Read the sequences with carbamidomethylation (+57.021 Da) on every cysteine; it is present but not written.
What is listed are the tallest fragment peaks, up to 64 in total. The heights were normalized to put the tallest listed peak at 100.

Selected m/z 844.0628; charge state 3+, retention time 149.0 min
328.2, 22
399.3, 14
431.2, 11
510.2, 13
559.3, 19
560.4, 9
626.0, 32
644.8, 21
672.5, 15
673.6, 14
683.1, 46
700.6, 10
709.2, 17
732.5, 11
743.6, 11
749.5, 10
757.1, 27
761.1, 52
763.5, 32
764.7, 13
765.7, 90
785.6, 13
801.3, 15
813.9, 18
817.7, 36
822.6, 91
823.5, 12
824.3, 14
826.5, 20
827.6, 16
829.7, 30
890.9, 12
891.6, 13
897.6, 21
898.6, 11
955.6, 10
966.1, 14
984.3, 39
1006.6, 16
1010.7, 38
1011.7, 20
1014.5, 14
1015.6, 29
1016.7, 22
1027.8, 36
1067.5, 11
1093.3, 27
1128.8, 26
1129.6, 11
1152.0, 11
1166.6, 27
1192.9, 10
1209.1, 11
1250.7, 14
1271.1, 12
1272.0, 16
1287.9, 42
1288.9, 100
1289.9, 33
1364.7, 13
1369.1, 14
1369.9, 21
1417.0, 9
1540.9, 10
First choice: [Carbamyl]-ACAMSGYLLGVNPFDQPGVEAYK [likely]
Neutral mass: 2529.167 Da
Matched peaks:
328.2: b3-H2O
510.2: y4
626.0: y11^2+
683.1: y12^2+
732.5: y13^2+
761.1: y14^2+
763.5: y7
817.7: y15^2+
891.6: y8
897.6: b8
898.6: b8 13C
955.6: y17^2+
984.3: y18^2+
1006.6: y9
1010.7: b9
1011.7: b9 13C
1027.8: y19^2+
1093.3: y20^2+
1128.8: y21^2+
1166.6: b11
1192.9: b22^2+
1250.7: y11
1364.7: y12

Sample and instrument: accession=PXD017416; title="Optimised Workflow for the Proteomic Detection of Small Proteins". Sample origin: Bacillus subtilis subsp. subtilis str. 168. Experimental condition: strain: 168 trp+; material: cells; extract: Lys-C digest; method: LTQ Orbitrap Elite, CID. Fragmented using CID. Fragment tolerance: 0.5 m/z.